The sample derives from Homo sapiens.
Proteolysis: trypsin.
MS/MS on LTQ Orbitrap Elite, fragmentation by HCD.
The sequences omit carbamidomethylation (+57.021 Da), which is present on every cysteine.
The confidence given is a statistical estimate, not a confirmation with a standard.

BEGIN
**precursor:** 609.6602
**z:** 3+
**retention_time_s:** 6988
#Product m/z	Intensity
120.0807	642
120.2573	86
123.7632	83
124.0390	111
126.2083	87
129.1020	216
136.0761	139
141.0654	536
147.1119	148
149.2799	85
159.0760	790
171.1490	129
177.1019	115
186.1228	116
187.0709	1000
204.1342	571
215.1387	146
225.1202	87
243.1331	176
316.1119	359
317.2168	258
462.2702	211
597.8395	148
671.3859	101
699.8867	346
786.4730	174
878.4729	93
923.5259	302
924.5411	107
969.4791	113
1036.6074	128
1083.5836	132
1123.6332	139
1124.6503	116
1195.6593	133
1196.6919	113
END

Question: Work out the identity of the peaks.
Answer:
y1: 147.1119
y2: 204.1342
y3: 317.2168
y7: 786.4730
y8: 923.5259
y8++: 462.2702
y9: 1036.6074
y10: 1123.6332
y11++: 597.8395
y12++: 671.3859
y13++: 699.8867
b2: 187.0709
b3: 316.1119
y1-H2O: 129.1020
y2-H2O: 186.1228
a2: 159.0760
EL-CO internal: 215.1387
EL-H2O internal: 225.1202
EL internal: 243.1331
imm. F: 120.0807

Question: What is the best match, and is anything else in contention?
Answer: GEELGFASLHDLQLLGK (prob. 99%)

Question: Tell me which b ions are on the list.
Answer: b2 and b3.

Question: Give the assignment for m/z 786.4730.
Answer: Assignment for m/z 786.4730: y7, i.e. the last 7 residues (DLQLLGK), charge 1+.